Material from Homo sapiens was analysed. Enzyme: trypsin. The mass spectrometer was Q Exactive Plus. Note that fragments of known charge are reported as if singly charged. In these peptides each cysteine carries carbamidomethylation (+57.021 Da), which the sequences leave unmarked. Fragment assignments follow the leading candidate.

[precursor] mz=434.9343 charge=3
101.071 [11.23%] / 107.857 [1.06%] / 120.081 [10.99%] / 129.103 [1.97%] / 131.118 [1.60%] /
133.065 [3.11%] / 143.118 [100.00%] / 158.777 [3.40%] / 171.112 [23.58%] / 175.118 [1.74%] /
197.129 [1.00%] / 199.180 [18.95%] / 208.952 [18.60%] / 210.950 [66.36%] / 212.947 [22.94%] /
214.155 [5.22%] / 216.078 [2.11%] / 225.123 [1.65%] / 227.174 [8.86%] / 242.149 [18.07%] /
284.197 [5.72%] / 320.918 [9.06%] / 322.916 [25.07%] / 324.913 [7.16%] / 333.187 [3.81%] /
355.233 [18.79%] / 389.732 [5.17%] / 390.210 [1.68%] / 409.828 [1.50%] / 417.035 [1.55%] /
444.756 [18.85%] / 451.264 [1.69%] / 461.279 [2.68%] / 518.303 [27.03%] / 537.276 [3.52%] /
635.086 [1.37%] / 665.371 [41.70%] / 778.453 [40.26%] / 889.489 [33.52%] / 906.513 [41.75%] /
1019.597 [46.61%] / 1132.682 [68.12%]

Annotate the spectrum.
  461.28 y4
  518.30 y5
  665.37 y6
  333.19 y6++
  778.45 y7
  389.73 y7++
  906.51 y8
  1019.60 y9
  1132.68 y10
  171.11 b2
  284.20 b3
  129.10 y1-H2O
  889.49 y8-NH3
  444.76 y8-H2O++
  143.12 a2
  199.18 IL-CO internal
  214.16 LQ-CO internal
  227.17 IL internal
  242.15 LQ internal
  355.23 LLQ internal
  101.07 imm Q
  120.08 imm F

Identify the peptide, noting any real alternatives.
  GILLQLFGGTRK | 0.99

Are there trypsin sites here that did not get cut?
Total missed: 1 (after R11).

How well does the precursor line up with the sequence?
Calculated m/z 434.9346 implies an error of -0.7 ppm.